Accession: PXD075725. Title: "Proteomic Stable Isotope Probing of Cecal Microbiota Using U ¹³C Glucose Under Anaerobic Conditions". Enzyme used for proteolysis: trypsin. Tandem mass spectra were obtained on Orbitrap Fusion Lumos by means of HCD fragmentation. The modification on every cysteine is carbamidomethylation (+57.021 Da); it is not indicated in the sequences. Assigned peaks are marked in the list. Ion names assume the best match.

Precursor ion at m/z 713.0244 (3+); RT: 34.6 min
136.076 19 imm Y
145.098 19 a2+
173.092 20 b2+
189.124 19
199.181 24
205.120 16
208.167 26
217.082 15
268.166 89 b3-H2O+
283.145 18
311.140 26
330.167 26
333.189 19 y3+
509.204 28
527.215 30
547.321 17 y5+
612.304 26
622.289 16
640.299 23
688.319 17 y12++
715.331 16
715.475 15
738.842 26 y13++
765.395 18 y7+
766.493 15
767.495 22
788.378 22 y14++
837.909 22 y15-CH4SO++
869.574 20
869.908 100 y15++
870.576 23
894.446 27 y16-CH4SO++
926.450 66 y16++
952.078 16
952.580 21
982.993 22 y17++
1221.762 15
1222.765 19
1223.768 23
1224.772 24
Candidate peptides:
1) ATIIYVTHDQTEAM(ox)TLGTR (confidence 99%)
Modifications: oxidation on M14 | Elemental formula: C91H149N25O32S | Calculated mass: 2136.0521 Da | Precursor error: -0.3 ppm | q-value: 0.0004 | Order not fixed by the main ion series: A1-T2, H8-E12, A13-M14, T15-L16, G17-R19